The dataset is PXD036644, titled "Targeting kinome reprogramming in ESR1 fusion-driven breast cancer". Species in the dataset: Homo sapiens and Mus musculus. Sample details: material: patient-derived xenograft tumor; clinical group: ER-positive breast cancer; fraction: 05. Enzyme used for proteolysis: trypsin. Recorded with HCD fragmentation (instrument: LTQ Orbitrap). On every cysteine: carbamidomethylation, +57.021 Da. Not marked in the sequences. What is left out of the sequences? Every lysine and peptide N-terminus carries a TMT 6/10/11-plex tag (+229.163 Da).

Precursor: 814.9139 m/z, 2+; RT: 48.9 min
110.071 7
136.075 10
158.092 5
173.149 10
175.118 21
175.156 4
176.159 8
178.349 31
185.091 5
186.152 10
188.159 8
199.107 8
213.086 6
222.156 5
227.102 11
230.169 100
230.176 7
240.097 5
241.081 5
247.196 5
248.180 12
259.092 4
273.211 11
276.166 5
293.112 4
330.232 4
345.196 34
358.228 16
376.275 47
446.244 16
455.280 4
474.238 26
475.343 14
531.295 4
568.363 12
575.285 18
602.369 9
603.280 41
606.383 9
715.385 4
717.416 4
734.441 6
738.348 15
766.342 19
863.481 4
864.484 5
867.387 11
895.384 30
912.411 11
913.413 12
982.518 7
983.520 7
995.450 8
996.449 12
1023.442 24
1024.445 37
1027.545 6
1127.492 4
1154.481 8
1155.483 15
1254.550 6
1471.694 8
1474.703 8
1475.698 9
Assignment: DEEYEQMVK, near certain
Calculated mass: 1627.8169 Da
Precursor error: -2.3 ppm
Explained intensity: 53%
Precursor neutral mass: 1627.813 Da
Order not shown by the fragments: none
Assigned peaks:
110.071 7 unassigned
136.075 10 immonium Y
158.092 5 unassigned
173.149 10 unassigned
175.118 21 unassigned
175.156 4 unassigned
176.159 8 unassigned
178.349 31 unassigned
185.091 5 unassigned
186.152 10 unassigned
188.159 8 unassigned
199.107 8 unassigned
213.086 6 unassigned
222.156 5 unassigned
227.102 11 unassigned
230.169 100 intact tag
230.176 7 unassigned
240.097 5 unassigned
241.081 5 unassigned
247.196 5 unassigned
248.180 12 unassigned
259.092 4 unassigned
273.211 11 unassigned
276.166 5 unassigned
293.112 4 unassigned
330.232 4 unassigned
345.196 34 b1
358.228 16 unassigned
376.275 47 y1
446.244 16 a2
455.280 4 unassigned
474.238 26 b2
475.343 14 y2
531.295 4 unassigned
568.363 12 unassigned
575.285 18 a3
602.369 9 unassigned
603.280 41 b3
606.383 9 y3
715.385 4 unassigned
717.416 4 y4-NH3
734.441 6 y4
738.348 15 a4
766.342 19 b4
863.481 4 y5
864.484 5 unassigned
867.387 11 a5
895.384 30 b5
912.411 11 unassigned
913.413 12 unassigned
982.518 7 unassigned
983.520 7 unassigned
995.450 8 a6
996.449 12 unassigned
1023.442 24 b6
1024.445 37 unassigned
1027.545 6 unassigned
1127.492 4 unassigned
1154.481 8 b7
1155.483 15 unassigned
1254.550 6 unassigned
1471.694 8 unassigned
1474.703 8 unassigned
1475.698 9 unassigned